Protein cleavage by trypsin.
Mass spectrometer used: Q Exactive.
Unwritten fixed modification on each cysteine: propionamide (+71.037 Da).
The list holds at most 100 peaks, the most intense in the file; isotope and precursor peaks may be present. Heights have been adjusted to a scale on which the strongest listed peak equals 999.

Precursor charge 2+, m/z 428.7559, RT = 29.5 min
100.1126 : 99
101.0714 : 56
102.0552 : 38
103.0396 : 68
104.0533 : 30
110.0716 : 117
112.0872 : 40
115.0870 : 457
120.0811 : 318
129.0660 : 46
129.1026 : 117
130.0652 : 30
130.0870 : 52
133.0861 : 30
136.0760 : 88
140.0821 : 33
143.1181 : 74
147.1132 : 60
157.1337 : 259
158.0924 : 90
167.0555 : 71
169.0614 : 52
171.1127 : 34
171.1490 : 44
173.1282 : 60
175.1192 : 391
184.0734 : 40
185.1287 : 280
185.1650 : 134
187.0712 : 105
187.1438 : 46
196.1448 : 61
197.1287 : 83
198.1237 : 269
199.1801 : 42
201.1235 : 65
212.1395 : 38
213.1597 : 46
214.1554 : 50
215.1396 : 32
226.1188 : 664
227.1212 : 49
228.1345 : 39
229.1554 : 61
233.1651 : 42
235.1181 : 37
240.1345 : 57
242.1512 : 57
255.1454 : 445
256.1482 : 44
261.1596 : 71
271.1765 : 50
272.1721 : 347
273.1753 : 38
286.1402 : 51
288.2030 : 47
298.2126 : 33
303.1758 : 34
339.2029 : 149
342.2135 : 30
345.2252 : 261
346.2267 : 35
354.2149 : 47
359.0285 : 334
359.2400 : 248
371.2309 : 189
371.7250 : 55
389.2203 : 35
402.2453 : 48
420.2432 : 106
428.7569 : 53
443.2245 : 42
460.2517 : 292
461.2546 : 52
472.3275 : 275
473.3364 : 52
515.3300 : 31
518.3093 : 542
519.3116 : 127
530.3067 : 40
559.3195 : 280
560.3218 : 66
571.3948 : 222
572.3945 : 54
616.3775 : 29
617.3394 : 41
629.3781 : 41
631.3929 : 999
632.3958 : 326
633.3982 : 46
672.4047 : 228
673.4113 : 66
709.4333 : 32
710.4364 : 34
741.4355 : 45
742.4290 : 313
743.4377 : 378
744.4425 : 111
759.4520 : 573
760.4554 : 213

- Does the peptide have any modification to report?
  No, none to report.

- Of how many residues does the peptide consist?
  Number of residues: 7.

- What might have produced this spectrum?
  PQLFVPR
Assignment confidence: 0.95
Competing matches: none

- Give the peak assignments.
  101.0714 is imm Q; 112.0872 is imm R-17; 120.0811 is imm F; 158.0924 is y1-17; 175.1192 is y1; 197.1287 is VP internal; 198.1237 is a2; 214.1554 is QL-28 internal; 226.1188 is b2; 227.1212 is b2 iso1; 233.1651 is LF-28 internal; 242.1512 is QL internal; 255.1454 is y2-17; 256.1482 is y2-17 iso1; 261.1596 is LF internal; 272.1721 is y2; 273.1753 is y2 iso1; 339.2029 is b3; 354.2149 is y3-17; 389.2203 is QLF internal; 420.2432 is precursor-17^2+; 428.7569 is precursor^2+; 518.3093 is y4; 519.3116 is y4 iso1; 631.3929 is y5; 632.3958 is y5 iso1; 633.3982 is y5 iso2; 742.4290 is y6-17; 759.4520 is y6; 760.4554 is y6 iso1

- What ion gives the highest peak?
  m/z 631.3929 = y5; the last 5 residues (LFVPR), charge 1+.

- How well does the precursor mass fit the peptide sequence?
  Error in ppm: +0.7 (calculated m/z 428.7556).

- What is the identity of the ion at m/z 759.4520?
  The ion observed at m/z 759.4520 is y6. It represents the last 6 residues (QLFVPR), charge 1+.

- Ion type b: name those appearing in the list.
  b2 and b3.